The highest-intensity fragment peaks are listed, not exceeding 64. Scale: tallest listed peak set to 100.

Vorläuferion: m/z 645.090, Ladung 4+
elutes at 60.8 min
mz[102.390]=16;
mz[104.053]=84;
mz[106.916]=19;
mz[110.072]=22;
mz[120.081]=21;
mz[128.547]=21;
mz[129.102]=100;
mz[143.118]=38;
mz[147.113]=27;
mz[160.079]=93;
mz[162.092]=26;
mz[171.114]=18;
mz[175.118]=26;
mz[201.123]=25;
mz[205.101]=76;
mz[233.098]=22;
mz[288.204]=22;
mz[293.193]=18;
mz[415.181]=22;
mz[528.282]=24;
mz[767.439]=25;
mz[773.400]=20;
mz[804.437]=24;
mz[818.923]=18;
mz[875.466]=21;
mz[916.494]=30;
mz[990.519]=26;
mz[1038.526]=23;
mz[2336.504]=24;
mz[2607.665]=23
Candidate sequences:
1. MTGLVDEAIDTKSLLDASEEAIKK (confidence 90%)
PTMs: none
Monoisotopic mass: 2576.3255 Da
Intensity explained: 48%
Backbone bonds with an ion: 7 of 23
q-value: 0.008
Taxon: Homo sapiens
Neutral mass: 2576.331 Da
Order not shown by the fragments: M1-T2, G3-V5, D6-E7, A8-L15, S18-K23
Fragment annotation: 104.053 [Imm-M] | 129.102 [y1-18] | 147.113 [y1] | 205.101 [a2] | 233.098 [b2] | 415.181 [internal VDEA] | 804.437 [y7] | 875.466 [y8] | 916.494 [y17^2] | 990.519 [y9] | 1038.526 [y19^2]

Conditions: organism=Homo sapiens. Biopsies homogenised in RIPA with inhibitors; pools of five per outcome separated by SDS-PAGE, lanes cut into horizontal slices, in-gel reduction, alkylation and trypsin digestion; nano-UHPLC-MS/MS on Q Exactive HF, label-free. Sample conditions: run type: fraction series; material: kidney cortex biopsy, pooled; fraction: gel slice 06. Proteins were digested with trypsin. MS instrument: Q Exactive HF.